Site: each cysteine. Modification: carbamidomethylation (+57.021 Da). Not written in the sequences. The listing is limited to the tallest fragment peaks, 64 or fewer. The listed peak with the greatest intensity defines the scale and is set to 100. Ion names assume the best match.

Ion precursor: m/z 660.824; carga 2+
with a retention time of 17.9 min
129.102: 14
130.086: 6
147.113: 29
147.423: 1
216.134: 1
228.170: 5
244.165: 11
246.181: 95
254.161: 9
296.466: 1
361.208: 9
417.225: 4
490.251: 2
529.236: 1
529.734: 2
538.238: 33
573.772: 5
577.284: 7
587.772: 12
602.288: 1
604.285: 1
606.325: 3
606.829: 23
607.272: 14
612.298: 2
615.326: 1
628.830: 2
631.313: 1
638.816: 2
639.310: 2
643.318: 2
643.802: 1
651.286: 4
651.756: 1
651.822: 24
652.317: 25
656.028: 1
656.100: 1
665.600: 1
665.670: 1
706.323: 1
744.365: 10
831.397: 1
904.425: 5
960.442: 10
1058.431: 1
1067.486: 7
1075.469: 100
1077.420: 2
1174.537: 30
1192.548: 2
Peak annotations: y1 +K (147.11); y2 +V (246.18); y3 +D (361.21); y4 +E (490.25); y5 +S (577.28); y6 +E (706.32); y8 +PT (904.43); y9 +Y (1067.49); y10++ +R (612.30); b2 +PR (254.16); b3 +Y (417.23); b5 +PT (615.33); b6 +E (744.37); b7 +S (831.40); b8 +E (960.44); b9 +D (1075.47); b9++ (538.24); b10 +V (1174.54); b10++ (587.77); y1-H2O (129.10); y1-NH3 (130.09); y2-H2O (228.17); b9-H2O++ (529.24); p-H2O++ (651.82); p-NH3++ (652.32); b9-H2O++ iso1 (529.73)
Top hit: PRYPTESEDVK - 0.99
Modified residues: none | Formula: C57H89N15O21 | Intensity explained: 83% | Precursor neutral mass: 1319.633 Da

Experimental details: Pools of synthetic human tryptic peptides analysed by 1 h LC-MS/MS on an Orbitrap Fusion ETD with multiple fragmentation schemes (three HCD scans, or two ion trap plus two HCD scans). Experimental condition: run type: standard. These are HCD spectra. These are synthetic peptides, not a digest.